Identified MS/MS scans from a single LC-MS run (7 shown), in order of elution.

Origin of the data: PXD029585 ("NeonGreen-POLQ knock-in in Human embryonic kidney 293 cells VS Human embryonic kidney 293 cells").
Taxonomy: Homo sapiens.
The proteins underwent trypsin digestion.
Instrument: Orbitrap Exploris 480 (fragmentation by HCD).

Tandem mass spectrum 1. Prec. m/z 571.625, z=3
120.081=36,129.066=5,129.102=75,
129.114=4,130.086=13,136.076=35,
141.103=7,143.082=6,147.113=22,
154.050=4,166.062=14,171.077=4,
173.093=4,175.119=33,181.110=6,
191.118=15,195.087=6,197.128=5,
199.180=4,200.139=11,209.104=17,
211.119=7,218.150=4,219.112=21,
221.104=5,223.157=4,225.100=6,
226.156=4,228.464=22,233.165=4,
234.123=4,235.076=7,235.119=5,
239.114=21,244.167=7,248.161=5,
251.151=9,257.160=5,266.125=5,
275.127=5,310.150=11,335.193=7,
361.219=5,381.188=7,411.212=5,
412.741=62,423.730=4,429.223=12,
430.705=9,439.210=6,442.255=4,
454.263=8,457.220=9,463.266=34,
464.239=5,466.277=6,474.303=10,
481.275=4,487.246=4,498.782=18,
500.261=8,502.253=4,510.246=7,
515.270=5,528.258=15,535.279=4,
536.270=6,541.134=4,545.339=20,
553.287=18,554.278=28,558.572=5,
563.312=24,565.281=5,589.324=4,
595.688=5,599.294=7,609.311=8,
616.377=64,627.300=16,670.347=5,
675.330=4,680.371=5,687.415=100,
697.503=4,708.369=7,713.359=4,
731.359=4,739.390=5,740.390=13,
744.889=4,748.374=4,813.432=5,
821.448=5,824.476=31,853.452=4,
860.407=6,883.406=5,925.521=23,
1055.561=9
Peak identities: 147.113 is y1; 248.161 is y2; 335.193 is y3; 464.239 is y4; 627.300 is y5; 740.390 is y6; 502.253 is b4; 731.359 is b6; 860.407 is b7; 430.705 is b7 2+; 487.246 is b8 2+; 129.102 is y1-H2O; 130.086 is y1-NH3; 535.279 is b9-NH3 2+; 200.139 is a2; 136.076 is Y immonium
Plausible peptides:
#1 NLHHTQELLYESTK (90%)
Molecular formula: C75H117N21O25

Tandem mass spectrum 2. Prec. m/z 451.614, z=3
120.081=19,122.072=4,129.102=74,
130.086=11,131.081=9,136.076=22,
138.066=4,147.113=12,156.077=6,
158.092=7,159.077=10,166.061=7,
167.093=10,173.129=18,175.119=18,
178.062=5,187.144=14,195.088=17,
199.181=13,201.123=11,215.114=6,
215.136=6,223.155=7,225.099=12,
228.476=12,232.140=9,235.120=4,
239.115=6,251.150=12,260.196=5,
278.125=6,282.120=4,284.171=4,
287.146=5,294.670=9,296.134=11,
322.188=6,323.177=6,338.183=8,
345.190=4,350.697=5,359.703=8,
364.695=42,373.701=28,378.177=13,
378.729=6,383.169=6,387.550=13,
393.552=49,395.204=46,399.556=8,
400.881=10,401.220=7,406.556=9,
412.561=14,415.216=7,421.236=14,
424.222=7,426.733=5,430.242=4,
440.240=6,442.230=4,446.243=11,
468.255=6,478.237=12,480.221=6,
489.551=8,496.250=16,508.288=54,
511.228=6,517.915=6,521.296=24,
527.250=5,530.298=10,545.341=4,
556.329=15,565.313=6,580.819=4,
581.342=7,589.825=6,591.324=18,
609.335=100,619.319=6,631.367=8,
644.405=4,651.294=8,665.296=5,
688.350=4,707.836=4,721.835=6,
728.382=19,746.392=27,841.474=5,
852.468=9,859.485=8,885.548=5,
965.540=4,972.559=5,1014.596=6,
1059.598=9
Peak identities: 147.113 is y1; 260.196 is y2; 644.405 is y5; 885.548 is y7; 1014.596 is y8; 556.329 is y9 2+; 129.102 is y1-H2O; 130.086 is y1-NH3
Plausible peptides:
#1 LKPEQIRVEIK (90%)
Molecular formula: C61H109N17O17
Probably mixed in: TGHSLLHTLYGR/3 at m/z 452.25, with 159.077 is b2; 175.119 is y1; 232.140 is y2; 296.134 is b3; 383.169 is b4; 395.204 is y3; 496.250 is b5; 508.288 is y4; 609.335 is b6; 746.392 is b7; 972.559 is y8; 1059.598 is y9

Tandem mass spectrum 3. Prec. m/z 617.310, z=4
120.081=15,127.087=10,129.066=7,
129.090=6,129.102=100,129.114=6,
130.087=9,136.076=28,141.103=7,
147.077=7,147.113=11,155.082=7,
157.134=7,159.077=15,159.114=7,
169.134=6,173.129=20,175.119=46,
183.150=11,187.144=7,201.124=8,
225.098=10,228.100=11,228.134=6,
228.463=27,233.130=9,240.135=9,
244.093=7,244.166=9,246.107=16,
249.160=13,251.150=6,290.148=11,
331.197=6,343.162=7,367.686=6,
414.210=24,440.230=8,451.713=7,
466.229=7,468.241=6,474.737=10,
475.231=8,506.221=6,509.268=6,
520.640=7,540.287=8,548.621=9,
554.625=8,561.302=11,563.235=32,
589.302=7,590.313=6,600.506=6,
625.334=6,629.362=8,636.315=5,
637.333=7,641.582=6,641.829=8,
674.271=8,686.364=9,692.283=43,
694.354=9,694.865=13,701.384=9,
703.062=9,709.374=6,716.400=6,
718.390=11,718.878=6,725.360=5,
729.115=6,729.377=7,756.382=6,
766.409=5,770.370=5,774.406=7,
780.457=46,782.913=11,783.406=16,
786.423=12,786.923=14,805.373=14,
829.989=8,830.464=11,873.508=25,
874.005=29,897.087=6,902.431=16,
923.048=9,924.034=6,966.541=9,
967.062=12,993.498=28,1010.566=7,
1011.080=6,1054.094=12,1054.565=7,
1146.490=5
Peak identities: 175.119 is y1; 290.148 is y2; 506.221 is y4; 563.235 is y5; 692.283 is y6; 805.373 is y7; 902.431 is y8; 451.713 is y8 2+; 1146.490 is y10; 440.230 is b8 2+; 540.287 is b10 2+; 718.390 is b13 2+; 782.913 is b14 2+; 554.625 is b15 3+; 674.271 is y6-H2O; 367.686 is b6-NH3 2+; 474.737 is b9-H2O 2+; 475.231 is b9-NH3 2+; 709.374 is b13-H2O 2+; 774.406 is b14-NH3 2+; 129.114 is R immonium
Plausible peptides:
#1 QIRHESGASIKIDEPLEGSEDR (99%)
Molecular formula: C102H168N32O39

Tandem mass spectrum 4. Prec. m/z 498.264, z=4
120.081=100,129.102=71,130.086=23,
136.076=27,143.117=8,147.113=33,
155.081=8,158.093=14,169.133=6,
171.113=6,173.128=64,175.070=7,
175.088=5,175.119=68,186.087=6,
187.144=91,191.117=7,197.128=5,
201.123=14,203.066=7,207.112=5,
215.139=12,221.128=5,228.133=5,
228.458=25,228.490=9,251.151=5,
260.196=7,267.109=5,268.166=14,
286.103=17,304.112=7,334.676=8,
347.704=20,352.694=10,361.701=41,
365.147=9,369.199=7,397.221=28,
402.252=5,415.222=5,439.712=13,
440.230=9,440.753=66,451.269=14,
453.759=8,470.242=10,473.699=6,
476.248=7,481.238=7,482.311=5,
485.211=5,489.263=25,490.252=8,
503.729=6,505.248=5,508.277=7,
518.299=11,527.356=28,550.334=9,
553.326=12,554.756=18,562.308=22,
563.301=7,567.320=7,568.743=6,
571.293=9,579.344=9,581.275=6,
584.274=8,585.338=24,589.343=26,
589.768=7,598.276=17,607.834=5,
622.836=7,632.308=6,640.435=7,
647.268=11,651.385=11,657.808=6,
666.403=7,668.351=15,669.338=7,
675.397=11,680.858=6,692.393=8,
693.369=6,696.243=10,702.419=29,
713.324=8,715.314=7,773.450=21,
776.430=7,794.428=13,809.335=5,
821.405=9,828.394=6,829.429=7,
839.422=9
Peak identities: 147.113 is y1; 260.196 is y2; 187.144 is y3 2+; 527.356 is y5; 640.435 is y6; 215.139 is b2; 129.102 is y1-H2O; 130.086 is y1-NH3; 197.128 is b2-H2O; 554.756 is b11-H2O 2+; 598.276 is b12-H2O 2+
Plausible peptides:
#1 TLNATEHNSGTSHLPGLLK (90%)
Molecular formula: C85H140N26O29

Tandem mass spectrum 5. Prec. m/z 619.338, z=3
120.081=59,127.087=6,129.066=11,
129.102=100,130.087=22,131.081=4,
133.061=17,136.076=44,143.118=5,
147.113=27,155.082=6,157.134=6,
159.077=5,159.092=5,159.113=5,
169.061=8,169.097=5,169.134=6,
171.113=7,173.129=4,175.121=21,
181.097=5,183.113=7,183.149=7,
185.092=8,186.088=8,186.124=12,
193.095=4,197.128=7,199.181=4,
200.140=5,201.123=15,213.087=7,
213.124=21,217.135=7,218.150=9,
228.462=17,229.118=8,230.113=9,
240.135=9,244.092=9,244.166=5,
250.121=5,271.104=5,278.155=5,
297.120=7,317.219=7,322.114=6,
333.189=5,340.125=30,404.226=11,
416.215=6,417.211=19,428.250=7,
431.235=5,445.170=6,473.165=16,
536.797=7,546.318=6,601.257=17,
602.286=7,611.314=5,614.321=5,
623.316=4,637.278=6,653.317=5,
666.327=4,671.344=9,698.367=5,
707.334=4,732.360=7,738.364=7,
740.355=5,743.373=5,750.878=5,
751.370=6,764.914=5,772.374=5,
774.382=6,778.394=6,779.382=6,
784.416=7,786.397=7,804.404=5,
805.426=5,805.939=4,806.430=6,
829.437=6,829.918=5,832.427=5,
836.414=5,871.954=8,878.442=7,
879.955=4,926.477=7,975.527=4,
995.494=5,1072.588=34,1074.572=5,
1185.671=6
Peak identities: 147.113 is y1; 975.527 is y8; 1072.588 is y9; 536.797 is y9 2+; 1185.671 is y10; 871.954 is y15 2+; 229.118 is b2; 671.344 is b6; 784.416 is b7; 129.102 is y1-H2O; 130.087 is y1-NH3; 805.939 is y14-NH3 2+; 653.317 is b6-H2O; 201.123 is a2
Plausible peptides:
#1 IDQEGKIPDETLEKLK (90%)
Molecular formula: C81H138N20O29

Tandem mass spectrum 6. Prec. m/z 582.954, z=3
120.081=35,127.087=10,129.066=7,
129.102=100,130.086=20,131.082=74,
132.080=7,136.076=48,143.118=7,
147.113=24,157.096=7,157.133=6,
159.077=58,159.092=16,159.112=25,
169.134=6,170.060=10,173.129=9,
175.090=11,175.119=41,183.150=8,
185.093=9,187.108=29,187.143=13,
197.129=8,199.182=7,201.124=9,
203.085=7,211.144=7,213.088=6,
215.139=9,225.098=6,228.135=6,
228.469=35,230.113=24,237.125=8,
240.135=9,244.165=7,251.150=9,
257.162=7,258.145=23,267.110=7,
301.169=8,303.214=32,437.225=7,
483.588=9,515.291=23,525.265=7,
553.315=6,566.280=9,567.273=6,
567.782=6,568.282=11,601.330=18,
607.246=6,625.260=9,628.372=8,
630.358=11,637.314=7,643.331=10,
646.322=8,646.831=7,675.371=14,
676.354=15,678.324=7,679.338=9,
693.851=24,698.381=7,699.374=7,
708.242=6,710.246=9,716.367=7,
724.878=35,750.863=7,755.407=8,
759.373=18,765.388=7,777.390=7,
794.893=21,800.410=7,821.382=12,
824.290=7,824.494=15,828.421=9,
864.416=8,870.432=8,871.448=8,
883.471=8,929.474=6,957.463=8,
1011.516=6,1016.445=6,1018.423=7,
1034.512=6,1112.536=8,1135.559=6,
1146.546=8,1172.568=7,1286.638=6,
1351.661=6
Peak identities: 147.113 is y1; 525.265 is y4; 929.474 is y7; 1172.568 is y9; 643.331 is y10 2+; 693.851 is y11 2+; 759.373 is y12 2+; 794.893 is y13 2+; 159.077 is b2; 230.113 is b3; 129.102 is y1-H2O; 130.086 is y1-NH3; 257.162 is y2-H2O; 258.145 is y2-NH3; 750.863 is y12-NH3 2+; 131.082 is a2; 120.081 is F immonium; 136.076 is Y immonium
Plausible peptides:
#1 SAAMTLNERFTSYQK (99%)
Molecular formula: C75H119N21O25S

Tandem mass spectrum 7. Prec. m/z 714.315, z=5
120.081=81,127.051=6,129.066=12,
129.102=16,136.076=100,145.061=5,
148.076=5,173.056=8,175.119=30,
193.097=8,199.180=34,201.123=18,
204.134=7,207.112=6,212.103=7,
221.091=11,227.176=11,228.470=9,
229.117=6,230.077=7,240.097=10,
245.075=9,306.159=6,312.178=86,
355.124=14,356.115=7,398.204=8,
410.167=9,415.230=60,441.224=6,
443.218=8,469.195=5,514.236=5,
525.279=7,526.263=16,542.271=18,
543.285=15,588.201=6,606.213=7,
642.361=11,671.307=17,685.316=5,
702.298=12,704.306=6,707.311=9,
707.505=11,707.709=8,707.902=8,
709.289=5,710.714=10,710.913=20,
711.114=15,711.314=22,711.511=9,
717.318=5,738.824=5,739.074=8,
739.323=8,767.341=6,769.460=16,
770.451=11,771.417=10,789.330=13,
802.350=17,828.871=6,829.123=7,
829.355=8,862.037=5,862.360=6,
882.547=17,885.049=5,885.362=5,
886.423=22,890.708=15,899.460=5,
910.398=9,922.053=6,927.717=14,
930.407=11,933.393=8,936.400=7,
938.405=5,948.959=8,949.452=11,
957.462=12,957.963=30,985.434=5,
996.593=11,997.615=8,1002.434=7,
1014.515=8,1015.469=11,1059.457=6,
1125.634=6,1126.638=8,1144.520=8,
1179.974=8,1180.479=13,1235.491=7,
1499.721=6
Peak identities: 175.119 is y1; 441.224 is y3; 542.271 is y4; 671.307 is y5; 802.350 is y6; 930.407 is y7; 1059.457 is y8; 709.289 is y11 2+; 1002.434 is y16 2+; 240.097 is b2-NH3; 355.124 is b3-NH3; 469.195 is b8-H2O 2+; 1180.479 is b10-NH3; 710.714 is precursor-H2O 5+; 710.913 is precursor-NH3 5+; 711.114 is precursor-NH3 5+ isotope; 711.314 is precursor-NH3 5+ 2nd isotope; 711.511 is precursor-NH3 5+ 3rd isotope
Plausible peptides:
#1 QQDMISHDELMVHEETVKNDEEQMETHER (90%)
Molecular formula: C144H227N43O57S3
Probably mixed in: LLGTREVLNEEDEVQPNGK/3 at m/z 714.04, with 204.134 is y2; 227.176 is b2; 415.230 is y4; 543.285 is y5; 642.361 is y6; 769.460 is b7; 882.547 is b8; 886.423 is y8; 1015.469 is y9; 1125.634 is b10; 1144.520 is y10